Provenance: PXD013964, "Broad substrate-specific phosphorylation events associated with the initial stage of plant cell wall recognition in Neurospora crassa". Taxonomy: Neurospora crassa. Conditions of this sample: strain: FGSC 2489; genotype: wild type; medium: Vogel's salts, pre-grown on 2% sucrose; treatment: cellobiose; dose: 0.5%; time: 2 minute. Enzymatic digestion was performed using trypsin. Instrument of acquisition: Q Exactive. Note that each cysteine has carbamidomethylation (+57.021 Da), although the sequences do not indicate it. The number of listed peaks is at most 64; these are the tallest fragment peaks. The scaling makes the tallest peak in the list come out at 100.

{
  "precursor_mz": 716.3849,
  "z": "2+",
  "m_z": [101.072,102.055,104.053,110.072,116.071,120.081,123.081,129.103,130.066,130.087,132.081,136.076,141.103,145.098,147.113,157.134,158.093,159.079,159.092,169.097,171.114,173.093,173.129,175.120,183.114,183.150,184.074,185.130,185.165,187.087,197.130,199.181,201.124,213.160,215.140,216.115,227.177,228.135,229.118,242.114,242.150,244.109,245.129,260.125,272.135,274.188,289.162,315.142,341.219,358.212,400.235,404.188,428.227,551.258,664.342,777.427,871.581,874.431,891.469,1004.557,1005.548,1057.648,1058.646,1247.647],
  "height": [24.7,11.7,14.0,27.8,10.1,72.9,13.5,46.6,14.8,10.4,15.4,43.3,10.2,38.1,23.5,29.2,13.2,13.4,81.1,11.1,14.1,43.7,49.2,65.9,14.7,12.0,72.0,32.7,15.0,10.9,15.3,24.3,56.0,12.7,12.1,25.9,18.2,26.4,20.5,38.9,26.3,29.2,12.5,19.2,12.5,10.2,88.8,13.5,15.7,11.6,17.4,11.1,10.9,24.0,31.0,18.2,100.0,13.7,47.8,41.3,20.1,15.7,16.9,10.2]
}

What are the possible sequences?
LAGWLNLIFDNR
How sure: fairly confident

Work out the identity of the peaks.
175.120 y1, 289.162 y2, 404.188 y3, 551.258 y4, 664.342 y5, 777.427 y6, 891.469 y7, 1004.557 y8, 1247.647 y10, 185.130 b2, 242.150 b3, 428.227 b4, 158.093 y1-NH3, 272.135 y2-NH3, 874.431 y7-NH3, 157.134 a2, 400.235 a4, 341.219 internal-LNL, 120.081 immonium F, 159.092 immonium W